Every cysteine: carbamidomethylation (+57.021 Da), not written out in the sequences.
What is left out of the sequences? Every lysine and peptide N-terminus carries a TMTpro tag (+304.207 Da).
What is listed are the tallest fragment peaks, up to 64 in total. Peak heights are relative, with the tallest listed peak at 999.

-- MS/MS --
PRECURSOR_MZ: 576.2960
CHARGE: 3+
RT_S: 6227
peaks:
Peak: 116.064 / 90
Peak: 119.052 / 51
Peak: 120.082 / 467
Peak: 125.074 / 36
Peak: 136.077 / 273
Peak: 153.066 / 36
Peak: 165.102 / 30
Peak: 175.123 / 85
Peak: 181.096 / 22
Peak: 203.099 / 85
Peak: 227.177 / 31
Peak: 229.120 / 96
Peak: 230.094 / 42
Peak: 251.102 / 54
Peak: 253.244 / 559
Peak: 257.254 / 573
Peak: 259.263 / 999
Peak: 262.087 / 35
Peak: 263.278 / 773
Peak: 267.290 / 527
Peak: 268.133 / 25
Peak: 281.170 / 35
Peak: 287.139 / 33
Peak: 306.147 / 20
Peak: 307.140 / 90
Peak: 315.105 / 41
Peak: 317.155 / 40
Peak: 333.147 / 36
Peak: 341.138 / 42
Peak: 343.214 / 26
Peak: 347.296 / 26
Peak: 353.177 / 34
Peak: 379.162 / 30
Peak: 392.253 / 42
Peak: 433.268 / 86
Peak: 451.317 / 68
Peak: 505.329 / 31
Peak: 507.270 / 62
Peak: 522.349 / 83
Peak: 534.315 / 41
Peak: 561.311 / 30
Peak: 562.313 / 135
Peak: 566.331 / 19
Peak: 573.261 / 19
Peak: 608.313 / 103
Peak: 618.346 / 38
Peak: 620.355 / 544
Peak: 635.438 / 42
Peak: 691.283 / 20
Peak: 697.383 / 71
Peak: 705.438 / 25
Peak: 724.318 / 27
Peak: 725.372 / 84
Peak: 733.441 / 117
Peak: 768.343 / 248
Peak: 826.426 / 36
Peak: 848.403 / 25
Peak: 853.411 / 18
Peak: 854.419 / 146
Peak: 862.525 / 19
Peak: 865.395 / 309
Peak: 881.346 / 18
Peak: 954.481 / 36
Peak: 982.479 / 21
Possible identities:
1. SLDLEPCTGFQR	0.99
Theoretical neutral mass: 1725.8681 Da | Precursor error: -1.1 ppm | Intensity explained: 24% | Bond coverage: 7 of 11 | Residues the ladder does not order: S1-L2, G9-R12
Peak annotations: 120.082: imm. F, 505.329: b2, 507.270: y4, 608.313: y5, 620.355: b3, 691.283: int(PCTGFQ), 733.441: b4, 768.343: y6, 865.395: y7

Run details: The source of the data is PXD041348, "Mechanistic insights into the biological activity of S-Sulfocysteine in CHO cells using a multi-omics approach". The biological material was derived from Cricetulus griseus. Sample conditions: run type: fraction series; strain: CHO-K1 GS; material: cells; extract: tryptic peptides, high pH reversed-phase fraction; fraction: fraction 2. The digestion used trypsin. The instrument was timsTOF Pro.